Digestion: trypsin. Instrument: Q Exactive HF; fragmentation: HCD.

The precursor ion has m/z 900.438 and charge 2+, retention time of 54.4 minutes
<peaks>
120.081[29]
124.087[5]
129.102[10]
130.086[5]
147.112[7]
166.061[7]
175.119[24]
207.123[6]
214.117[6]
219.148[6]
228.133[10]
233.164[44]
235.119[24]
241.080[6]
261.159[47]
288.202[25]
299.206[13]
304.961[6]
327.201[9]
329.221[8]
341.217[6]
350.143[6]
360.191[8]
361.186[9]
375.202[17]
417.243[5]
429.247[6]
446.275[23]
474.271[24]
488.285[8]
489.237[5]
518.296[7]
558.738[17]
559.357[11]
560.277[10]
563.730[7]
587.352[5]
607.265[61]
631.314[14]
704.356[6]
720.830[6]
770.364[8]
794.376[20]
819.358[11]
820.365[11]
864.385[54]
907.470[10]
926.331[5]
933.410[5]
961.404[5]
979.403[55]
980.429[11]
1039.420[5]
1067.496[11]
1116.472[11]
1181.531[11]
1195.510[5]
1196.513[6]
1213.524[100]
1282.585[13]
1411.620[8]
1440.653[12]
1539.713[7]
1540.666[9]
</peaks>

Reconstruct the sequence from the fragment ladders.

The precursor sits at m/z 900.438 with charge 2+, so the neutral mass is 1798.861 Da.

y series, read from the C-terminus, beginning at water plus a proton (19.018):
y1 175.119: +156.101 = R
y2 288.202: +113.083 = L/I
y4 518.296: +230.094 = a gap, perhaps E + T, or M + V
y ion 704.356: +186.060 = a gap, perhaps W, or A + D, or E + G
y ion 864.385: +160.029 = C(+57.02)
y ion 979.403: +115.018 = tentatively D
y ion 1116.472: +137.069 = H
y ion 1213.524: +97.052 = P
y ion 1440.653: +227.129 = a gap, perhaps A + R, or L/I + N, or Q + V
y ion 1539.713: +99.060 = V
MH+ exceeds the last y ion by 260.16, corresponding to a gap, perhaps F + L/I

The b-ion series, read from the N-terminus, with a start of 1.007 (one proton):
b2 261.159: +260.152 = a gap, perhaps F + L/I
b ion 474.271: +213.112 = a gap, perhaps G + R, or N + V
b ion 587.352: +113.081 = L/I
b ion 1282.585: +695.233 = residues not identified by this step

Across the two ladders, b 474.271 to the complement of y 1440.653: 114.05 = tentatively N, or G + G

Combined: <260.152>V<114.05>LPH<115.018>C[Carbamidomethyl]<186.060><230.094>LR. These steps give only the mass of each gap. Leu and Ile weigh the same, so both are written L.

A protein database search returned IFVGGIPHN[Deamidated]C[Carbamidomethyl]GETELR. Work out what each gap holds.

IF weighs 260.152, for the gap of 260.152.
GG weighs 114.043, for the gap of 114.05.
N[Deamidated] weighs 115.027, for the gap of 115.018.
GE weighs 186.064, for the gap of 186.060.
TE weighs 230.090, for the gap of 230.094.
Total: 1798.867 Da calculated, 1798.861 Da from the precursor.

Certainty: near certain, 99%
Annotated peaks: 175.119 is y1 | 288.202 is y2 | 518.296 is y4 | 704.356 is y6 | 864.385 is y7 | 979.403 is y8 | 1116.472 is y9 | 558.738 is y9++ | 1213.524 is y10 | 607.265 is y10++ | 1440.653 is y13 | 720.830 is y13++ | 1539.713 is y14 | 770.364 is y14++ | 261.159 is b2 | 474.271 is b5 | 587.352 is b6 | 1282.585 is b12 | 961.404 is y8-H2O | 1195.510 is y10-H2O | 233.164 is a2 | 446.275 is a5 | 559.357 is a6 | 207.123 is int PH-CO | 214.117 is int VGG | 228.133 is int GGI | 235.119 is int PH | 327.201 is int VGGI | 350.143 is int PHN[Deamidated] | 361.186 is int FVGG | 120.081 is imm(F) | 1196.513 is y10-H2O isotope